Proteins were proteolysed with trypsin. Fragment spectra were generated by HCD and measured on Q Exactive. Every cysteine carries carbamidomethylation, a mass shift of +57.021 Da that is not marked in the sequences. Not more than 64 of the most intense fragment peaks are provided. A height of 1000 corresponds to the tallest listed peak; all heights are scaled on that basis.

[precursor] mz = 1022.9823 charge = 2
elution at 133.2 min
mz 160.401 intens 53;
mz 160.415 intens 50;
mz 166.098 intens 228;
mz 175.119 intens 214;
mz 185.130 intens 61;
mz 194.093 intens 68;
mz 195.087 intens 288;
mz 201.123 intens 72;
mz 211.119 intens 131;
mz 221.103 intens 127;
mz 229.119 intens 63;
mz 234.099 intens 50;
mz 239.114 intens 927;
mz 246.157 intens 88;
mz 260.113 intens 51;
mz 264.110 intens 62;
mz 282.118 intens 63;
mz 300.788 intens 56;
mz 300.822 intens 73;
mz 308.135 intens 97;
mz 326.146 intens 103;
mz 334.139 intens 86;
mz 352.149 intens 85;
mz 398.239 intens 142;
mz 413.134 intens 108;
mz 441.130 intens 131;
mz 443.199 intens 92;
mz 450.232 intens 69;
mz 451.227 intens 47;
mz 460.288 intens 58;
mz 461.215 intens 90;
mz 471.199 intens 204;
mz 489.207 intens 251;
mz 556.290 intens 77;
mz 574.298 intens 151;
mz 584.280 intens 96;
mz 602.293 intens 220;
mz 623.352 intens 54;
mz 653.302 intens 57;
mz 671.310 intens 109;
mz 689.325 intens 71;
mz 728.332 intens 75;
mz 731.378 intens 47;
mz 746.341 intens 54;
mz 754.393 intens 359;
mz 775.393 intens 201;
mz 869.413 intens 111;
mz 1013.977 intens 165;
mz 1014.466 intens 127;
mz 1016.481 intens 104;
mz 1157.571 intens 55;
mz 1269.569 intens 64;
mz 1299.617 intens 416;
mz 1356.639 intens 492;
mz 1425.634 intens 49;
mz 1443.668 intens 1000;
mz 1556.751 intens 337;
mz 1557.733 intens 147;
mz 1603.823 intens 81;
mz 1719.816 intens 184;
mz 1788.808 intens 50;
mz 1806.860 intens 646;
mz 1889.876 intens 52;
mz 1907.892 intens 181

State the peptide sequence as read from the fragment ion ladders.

With m/z 1022.9823 and charge 2+, the precursor has a neutral mass of 2043.950 Da.

From a start of water plus a proton (19.018), the y ions read from the C-terminal end:
y1 175.119: +156.101 = R
y2 246.157: +71.038 = A
y4 460.288: +214.131 = possibly L/I + T (order not shown)
y5 623.352: +163.064 = Y
y6 754.393: +131.041 = M
y7 869.413: +115.020 = D
y8 1016.481: +147.068 = F
y10 1299.617: +283.136 = possibly P + W (order not shown)
y11 1356.639: +57.022 = G
y12 1443.668: +87.029 = S
y13 1556.751: +113.083 = L/I
y14 1719.816: +163.065 = Y
y15 1806.860: +87.044 = S
y16 1907.892: +101.032 = T
MH+ - last y ion: 137.07 = H

b series, read from the N-terminus, starting from a proton (1.007):
b2 239.114: +238.107 = possibly H + T (order not shown)
b3 326.146: +87.032 = S
b4 489.207: +163.061 = Y
b5 602.293: +113.086 = L/I
b6 689.325: +87.032 = S
b7 746.341: +57.016 = G

These steps get as far as HTSYLSG<gap 283.136>FDMY<gap 214.131>AR, leaving the gaps open. Leu and Ile weigh the same, so both are written L.

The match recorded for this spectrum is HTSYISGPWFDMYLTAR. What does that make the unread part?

- PW: calculated 283.132, observed 283.136
- LT: calculated 214.132, observed 214.131
Total: 2043.951 Da calculated, 2043.950 Da from the precursor.

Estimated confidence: firm
Assignments: y(1) at 175.119 | y(2) at 246.157 | y(4) at 460.288 | y(5) at 623.352 | y(6) at 754.393 | y(7) at 869.413 | y(8) at 1016.481 | y(10) at 1299.617 | y(11) at 1356.639 | y(12) at 1443.668 | y(13) at 1556.751 | y(14) at 1719.816 | y(15) at 1806.860 | y(16) at 1907.892 | b(2) at 239.114 | b(3) at 326.146 | b(4) at 489.207 | b(5) at 602.293 | b(6) at 689.325 | b(7) at 746.341 | y(16)-18 at 1889.876 | b(2)-18 at 221.103 | b(3)-18 at 308.135 | b(4)-18 at 471.199 | b(5)-18 at 584.280 | b(6)-18 at 671.310 | b(7)-18 at 728.332 | a(2) at 211.119 | a(4) at 461.215 | a(5) at 574.298 | prec-18(2+) at 1013.977 | prec-17(2+) at 1014.466 | int(IS) at 201.123 | int(TSY-18) at 334.139 | int(TSY) at 352.149